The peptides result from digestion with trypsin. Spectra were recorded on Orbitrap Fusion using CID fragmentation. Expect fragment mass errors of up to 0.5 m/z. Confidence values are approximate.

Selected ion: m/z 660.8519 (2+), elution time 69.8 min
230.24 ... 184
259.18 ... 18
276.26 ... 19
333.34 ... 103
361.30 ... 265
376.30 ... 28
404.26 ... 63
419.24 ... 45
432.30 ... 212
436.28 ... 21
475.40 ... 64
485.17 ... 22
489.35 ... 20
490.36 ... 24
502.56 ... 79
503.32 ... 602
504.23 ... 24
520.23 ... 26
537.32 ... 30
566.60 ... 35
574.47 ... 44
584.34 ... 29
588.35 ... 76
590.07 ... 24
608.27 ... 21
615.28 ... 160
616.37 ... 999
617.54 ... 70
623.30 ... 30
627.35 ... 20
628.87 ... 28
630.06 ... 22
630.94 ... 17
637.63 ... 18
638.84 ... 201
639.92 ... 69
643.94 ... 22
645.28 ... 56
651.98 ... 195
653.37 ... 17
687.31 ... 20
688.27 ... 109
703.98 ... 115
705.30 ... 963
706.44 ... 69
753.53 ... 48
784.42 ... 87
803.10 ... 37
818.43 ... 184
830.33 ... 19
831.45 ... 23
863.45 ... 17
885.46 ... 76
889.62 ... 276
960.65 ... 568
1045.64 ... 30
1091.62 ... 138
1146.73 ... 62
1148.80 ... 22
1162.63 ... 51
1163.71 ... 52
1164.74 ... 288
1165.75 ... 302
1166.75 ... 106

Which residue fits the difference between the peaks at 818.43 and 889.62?
The separation is 71.19, consistent with alanine (A) at residue mass 71.04.

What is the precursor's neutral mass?
Mass (neutral) 1319.689 Da, computed as (m/z − 1.00728) × 2.

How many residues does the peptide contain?
11 residues long.

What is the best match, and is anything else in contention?
[+229.1629]-DSALAAETASR
Probability: 0.95

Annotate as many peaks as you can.
333.34 (y3), 705.30 (y7), 818.43 (y8), 889.62 (y9), 432.30 (b2), 503.32 (b3), 616.37 (b4), 1146.73 (b10), 404.26 (a2), 475.40 (a3), 588.35 (a4), 651.98 (precursor-H2O^2+), 504.23 (b3 isotope), 617.54 (b4 isotope), 706.44 (y7 isotope)

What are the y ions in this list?
y3, y7, y8 and y9.

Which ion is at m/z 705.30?
At m/z 705.30 the ion is y7, which denotes the last 7 residues (AAETASR), charge 1+.

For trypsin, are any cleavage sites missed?
Zero.

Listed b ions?
b2, b3, b4 and b10.